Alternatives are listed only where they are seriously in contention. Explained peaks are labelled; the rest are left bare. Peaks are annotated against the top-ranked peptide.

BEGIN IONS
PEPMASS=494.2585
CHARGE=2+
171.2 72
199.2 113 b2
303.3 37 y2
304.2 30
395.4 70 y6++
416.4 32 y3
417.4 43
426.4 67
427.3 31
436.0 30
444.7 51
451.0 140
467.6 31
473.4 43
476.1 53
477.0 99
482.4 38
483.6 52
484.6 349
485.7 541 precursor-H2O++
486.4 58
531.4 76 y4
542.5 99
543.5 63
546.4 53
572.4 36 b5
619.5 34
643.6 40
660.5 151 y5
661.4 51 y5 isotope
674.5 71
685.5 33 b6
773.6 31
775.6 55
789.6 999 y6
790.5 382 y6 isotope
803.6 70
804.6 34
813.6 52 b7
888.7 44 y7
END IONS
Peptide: VVEEDLQR
Est. probability: 0.99
Mods: none | Chemical formula: C41H70N12O16 | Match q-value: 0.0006 | Protein match: T-complex protein 1 subunit eta (SELMODRAFT_168086, D8R5K9) | Position in protein: 316-323 | Measured neutral mass: 986.502 Da | Order not fixed by the main ion series: none

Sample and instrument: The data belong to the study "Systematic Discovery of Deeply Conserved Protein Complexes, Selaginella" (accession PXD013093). Sampled organism(s): Selaginella moellendorffii. Sample details: run type: fraction series; material: green tissue; extract: native protein extract, size exclusion chromatography; fraction: SEC fraction 06. The protein sample was treated with trypsin for digestion. Run on Orbitrap Fusion Lumos. MS2 resolution: low (0.5 m/z tolerance).